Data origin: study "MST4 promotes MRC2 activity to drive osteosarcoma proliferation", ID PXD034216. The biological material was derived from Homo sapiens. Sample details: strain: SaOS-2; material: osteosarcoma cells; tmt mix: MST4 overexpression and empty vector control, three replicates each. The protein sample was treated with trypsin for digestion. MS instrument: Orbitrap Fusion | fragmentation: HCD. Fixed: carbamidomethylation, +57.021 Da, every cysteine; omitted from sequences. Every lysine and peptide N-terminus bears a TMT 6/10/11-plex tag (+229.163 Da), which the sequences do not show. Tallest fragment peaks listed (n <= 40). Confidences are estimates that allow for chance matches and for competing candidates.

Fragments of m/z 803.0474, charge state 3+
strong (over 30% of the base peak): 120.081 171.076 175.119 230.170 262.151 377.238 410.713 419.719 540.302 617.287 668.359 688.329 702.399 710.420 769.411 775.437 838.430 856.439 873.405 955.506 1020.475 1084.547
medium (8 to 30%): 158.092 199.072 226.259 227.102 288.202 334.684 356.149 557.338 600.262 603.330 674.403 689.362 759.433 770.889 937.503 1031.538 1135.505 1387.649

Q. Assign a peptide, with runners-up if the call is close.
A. FYQTSVESTDFANAPEESR, 99%

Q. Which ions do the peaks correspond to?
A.
ion	m/z
imm F	120.081
y1-NH3	158.092
y1	175.119
int. PE	227.102
tag ion	230.170
y2	262.151
b1	377.238
b2	540.302
y5-NH3	600.262
y5	617.287
b3	668.359
y6	688.329
b4	769.411
b5-H2O	838.430
b5	856.439
y8	873.405
b6-H2O	937.503
b6	955.506
y9	1020.475
b7	1084.547
y10	1135.505
b10	1387.649

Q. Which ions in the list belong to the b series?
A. b1, b2, b3, b4, b5, b6, b7 and b10.